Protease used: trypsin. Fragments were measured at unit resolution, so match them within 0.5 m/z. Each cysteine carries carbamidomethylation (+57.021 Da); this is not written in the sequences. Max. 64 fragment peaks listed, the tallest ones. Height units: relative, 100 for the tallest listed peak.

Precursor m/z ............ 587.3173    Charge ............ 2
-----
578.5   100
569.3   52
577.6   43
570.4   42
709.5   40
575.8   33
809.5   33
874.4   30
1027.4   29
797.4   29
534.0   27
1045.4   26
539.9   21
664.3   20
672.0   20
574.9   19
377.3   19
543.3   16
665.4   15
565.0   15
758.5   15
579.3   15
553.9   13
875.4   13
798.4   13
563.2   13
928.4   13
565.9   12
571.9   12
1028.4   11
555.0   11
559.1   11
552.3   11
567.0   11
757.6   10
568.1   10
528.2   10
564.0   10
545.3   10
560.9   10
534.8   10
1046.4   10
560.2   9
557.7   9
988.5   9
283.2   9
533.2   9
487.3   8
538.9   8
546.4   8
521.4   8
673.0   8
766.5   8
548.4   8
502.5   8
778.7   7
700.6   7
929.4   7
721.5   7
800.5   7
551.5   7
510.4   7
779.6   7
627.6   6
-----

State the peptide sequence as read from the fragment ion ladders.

The precursor's neutral mass is 1172.620 Da, given m/z 587.3173 and charge 2+.

y ladder, read from the C-terminal end, beginning with water plus a proton (19.018):
y? 377.3: +358.3 = unidentified residues
y? 563.2: +185.9 = a gap that may be W, or A + D, or E + G, or S + V (this step gives no order)
y? 664.3: +101.1 = T
y? 874.4: +210.1 = a gap that may be L/I + P (this step gives no order)
y? 988.5: +114.1 = N
y? 1045.4: +56.9 = G
Final y -> MH+: 128.2 = K/Q

b series, N-terminal residue first, counted from a proton (1.007):
b? 510.4: +509.4 = unidentified residues
b? 797.4: +287.0 = a gap that may be M + R, or T + W (this step gives no order)
b? 928.4: +131.0 = M
b? 1027.4: +99.0 = V
Interval from the last b ion to the full peptide (MH+ less H2O): 128.2 = K/Q

The steps fix (K/Q)GN{210.1}T{185.9}MV(K/Q), where a mass stands for residues that they leave open.

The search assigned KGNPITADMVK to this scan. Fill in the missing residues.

- PI: calculated 210.137, observed 210.1
- AD: calculated 186.064, observed 185.9
Calculated mass 1172.622 Da; observed 1172.620 Da.

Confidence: 99%
Assignments: {"parent-H2O++": 578.5, "y8": 874.4, "b10": 1027.4, "b8": 797.4, "y10": 1045.4, "y6": 664.3, "y3": 377.3, "y8 13C": 875.4, "b8 13C": 798.4, "y5": 563.2, "b9": 928.4, "b10 13C": 1028.4, "y5-H2O": 545.3, "y10 13C": 1046.4, "y9": 988.5, "b3-NH3": 283.2, "b9 13C": 929.4, "b5": 510.4}